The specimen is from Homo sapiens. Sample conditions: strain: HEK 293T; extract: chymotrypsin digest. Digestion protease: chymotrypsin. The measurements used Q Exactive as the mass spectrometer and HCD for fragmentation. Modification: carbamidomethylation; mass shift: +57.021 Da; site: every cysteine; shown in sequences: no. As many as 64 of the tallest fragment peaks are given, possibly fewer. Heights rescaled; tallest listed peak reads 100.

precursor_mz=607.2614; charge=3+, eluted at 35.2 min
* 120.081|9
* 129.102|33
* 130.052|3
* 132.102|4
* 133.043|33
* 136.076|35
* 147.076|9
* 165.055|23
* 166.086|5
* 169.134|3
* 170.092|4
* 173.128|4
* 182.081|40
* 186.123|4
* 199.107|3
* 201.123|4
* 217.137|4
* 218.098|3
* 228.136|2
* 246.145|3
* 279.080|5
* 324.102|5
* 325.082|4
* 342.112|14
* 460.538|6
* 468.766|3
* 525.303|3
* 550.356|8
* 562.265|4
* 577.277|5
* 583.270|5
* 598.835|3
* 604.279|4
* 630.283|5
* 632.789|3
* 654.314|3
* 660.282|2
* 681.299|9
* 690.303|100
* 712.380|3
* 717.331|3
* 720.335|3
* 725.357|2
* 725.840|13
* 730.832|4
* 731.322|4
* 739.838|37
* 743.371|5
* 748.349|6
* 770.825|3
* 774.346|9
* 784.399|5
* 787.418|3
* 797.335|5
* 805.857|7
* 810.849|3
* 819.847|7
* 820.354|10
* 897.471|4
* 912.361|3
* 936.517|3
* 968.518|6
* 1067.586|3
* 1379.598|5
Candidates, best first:
* (-17.03)-QDLKDHMREAGDVCY (prob. 0.99)
Modifications: cyclisation to pyroglutamate on the N-terminus | Backbone bonds with an ion: 7 of 14 | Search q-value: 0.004 | Order not shown by the fragments: Q1-D5, M7-A10
Labelled peaks: imm(C(cam)) 133.04, imm(Y) 136.08, y1 182.08, y2-H2O 324.10, y2 342.11, b5 583.27, b10^2 604.28, b11^2 632.79, b12-H2O^2 681.30, b12^2 690.30, b6 720.34, b13-H2O^2 730.83, b13-NH3^2 731.32, b13^2 739.84, b14-H2O^2 810.85, b14^2 819.85, b14^2+i 820.35, b12 1379.60